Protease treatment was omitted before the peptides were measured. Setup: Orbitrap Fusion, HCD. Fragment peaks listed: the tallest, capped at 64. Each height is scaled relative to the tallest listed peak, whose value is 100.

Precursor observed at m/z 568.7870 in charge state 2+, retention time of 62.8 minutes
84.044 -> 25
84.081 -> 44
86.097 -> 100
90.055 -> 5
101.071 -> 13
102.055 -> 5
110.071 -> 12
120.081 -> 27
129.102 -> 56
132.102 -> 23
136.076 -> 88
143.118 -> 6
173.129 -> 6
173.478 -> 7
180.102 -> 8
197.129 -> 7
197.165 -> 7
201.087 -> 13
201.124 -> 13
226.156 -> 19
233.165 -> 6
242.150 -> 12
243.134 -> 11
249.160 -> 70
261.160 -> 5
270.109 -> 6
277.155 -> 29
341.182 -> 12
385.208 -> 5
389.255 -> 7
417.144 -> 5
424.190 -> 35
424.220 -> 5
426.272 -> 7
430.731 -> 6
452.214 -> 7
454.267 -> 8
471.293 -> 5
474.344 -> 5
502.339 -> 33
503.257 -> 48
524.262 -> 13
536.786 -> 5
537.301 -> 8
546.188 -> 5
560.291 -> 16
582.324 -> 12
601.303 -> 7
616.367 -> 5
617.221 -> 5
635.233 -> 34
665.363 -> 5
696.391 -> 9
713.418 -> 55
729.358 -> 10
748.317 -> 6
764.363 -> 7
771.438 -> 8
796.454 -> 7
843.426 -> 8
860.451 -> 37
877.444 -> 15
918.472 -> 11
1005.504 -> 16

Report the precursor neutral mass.
Computed: 1135.559 Da. Method: (m/z − 1.00728) × 2.

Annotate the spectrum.
  86.097 immonium L/I
  84.081 immonium K-NH3
  635.233 y6
  502.339 b4
  120.081 immonium F
  84.044 immonium E-H2O
  201.087 y2-H2O
  524.262 b9++
  918.472 b8
  771.438 b7
  389.255 b3
  748.317 y7
  270.109 int(PDG)
  546.188 int(PDGM[+15.9949]E)
  474.344 a4
  536.786 p-CH4SO++
  471.293 int(LFLP)
  102.055 immonium E
  617.221 y6-H2O
  90.055 y1
  417.144 int(PDGM[+15.9949])

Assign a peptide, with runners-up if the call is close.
{"KLFLPDGM[+15.9949]EA": "very strong"}